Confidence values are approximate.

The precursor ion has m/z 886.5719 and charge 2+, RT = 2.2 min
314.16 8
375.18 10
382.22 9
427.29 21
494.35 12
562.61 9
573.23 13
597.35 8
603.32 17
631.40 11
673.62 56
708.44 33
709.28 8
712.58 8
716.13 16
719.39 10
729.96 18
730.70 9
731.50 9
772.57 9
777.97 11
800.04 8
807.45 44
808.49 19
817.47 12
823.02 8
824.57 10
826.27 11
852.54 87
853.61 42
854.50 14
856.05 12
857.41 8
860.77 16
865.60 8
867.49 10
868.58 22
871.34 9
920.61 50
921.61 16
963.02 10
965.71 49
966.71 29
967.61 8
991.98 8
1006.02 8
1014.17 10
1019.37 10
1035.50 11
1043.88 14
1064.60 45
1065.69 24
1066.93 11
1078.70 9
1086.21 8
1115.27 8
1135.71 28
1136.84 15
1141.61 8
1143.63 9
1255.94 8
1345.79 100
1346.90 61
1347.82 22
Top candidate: ALQ[Deamidated]LPIAVLPVAALLLR (prob. 0.85)
Formula: C85H150N20O20 | Calculated mass: 1771.1335 Da | Explained intensity: 62% | Backbone bonds with an ion: 6 of 16 | Neutral mass: 1771.129 Da
Annotation:
b3 314.16
b4 427.29
y13 2+ 673.62
b7 708.44
b7 13C 709.28
y14 2+ 729.96
b8 807.45
b8 13C 808.49
y8 852.54
y8 13C 853.61
b9 920.61
b9 13C 921.61
y9 965.71
y9 13C 966.71
y10 1064.60
y10 13C 1065.69
y11 1135.71
y11 13C 1136.84
y13 1345.79
y13 13C 1346.90

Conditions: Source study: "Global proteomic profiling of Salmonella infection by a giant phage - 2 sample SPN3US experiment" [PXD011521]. The protease used was trypsin. Instrument used: LTQ Orbitrap Velos. Fragments were measured at unit resolution, so match them within 0.5 m/z.